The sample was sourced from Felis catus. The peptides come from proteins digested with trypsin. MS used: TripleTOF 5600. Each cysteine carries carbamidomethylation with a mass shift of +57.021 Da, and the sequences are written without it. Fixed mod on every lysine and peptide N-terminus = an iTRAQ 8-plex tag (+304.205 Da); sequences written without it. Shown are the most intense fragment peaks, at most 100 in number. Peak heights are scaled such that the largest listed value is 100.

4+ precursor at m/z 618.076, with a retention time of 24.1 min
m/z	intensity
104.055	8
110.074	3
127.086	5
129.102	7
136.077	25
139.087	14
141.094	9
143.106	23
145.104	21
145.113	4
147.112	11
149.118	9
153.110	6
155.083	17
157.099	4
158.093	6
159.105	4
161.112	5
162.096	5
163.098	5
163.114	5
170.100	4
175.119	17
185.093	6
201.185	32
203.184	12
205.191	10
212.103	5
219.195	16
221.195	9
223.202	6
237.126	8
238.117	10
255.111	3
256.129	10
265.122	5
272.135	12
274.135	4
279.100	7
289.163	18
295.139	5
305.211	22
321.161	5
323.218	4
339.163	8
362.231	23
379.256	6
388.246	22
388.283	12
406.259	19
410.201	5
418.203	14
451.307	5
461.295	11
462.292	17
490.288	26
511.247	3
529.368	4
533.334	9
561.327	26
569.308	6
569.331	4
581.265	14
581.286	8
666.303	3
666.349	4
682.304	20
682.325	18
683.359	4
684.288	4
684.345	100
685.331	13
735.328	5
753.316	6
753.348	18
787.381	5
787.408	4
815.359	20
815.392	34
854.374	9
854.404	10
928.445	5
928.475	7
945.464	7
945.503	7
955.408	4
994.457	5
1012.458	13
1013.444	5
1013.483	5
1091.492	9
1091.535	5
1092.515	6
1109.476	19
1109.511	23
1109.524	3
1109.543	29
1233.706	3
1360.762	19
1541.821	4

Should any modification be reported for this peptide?
No, nothing to report.

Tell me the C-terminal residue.
Arginine [R].

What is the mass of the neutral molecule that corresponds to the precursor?
Result 2468.275 Da; calc: (m/z − 1.00728) × 4.

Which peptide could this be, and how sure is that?
TYDMLKPGTTATYENR
Chance of being right: 0.99

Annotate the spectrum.
104.055: imm(M)
136.077: imm(Y)
158.093: y_1-NH3+
175.119: y_1+
238.117: int PGT-H2O
256.129: int PGT
272.135: y_2-NH3+
289.163: y_2+
305.211: whole tag
406.259: b_1+
418.203: y_3+
569.331: b_2+
581.265: y_4+
666.349: b_3-H2O+
682.325: y_5+
684.345: b_3+
735.328: y_6-H2O+
753.348: y_6+
815.392: b_4+
854.404: y_7+
928.475: b_5+
994.457: y_9-H2O+
1012.458: y_9+
1091.492: y_10-H2O+
1092.515: y_10-NH3+
1109.524: y_10+
1360.762: b_6+
1541.821: y_11+